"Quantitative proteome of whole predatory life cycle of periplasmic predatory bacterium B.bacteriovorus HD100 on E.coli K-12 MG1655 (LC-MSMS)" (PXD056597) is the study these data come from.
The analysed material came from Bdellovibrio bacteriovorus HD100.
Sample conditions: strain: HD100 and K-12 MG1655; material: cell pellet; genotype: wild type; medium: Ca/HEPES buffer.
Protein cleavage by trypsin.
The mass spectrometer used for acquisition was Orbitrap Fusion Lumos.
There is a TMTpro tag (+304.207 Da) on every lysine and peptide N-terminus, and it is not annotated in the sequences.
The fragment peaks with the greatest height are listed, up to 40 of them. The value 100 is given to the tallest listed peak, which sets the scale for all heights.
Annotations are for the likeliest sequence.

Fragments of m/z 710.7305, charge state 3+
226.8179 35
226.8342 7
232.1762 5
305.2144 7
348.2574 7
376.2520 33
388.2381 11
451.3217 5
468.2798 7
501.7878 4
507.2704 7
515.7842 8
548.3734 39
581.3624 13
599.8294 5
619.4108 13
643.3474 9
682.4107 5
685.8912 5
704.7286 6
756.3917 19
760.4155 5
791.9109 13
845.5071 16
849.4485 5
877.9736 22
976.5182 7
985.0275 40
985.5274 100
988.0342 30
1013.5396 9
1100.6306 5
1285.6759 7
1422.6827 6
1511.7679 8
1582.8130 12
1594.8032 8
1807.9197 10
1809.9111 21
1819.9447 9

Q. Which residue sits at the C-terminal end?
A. Lysine [K].

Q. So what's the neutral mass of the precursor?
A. By the relation M = (m/z − 1.00728) × 3, M is 2129.170 Da.

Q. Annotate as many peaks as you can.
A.
451.3217,y1
548.3734,y2
619.4108,y3
845.5071,y5
1100.6306,y8
685.8912,y10(2+)
877.9736,y14(2+)
376.2520,b1
760.4155,b5
515.7842,b7(2+)
599.8294,b9(2+)
1285.6759,b10
643.3474,b10(2+)
1511.7679,b12
756.3917,b12(2+)
1582.8130,b13
791.9109,b13(2+)
1013.5396,b7-NH3
507.2704,b7-NH3(2+)
348.2574,a1
704.7286,precursor-H2O(3+)
305.2144,cleaved tag

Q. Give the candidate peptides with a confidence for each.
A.
1. APTGERNPASPEAPK: very high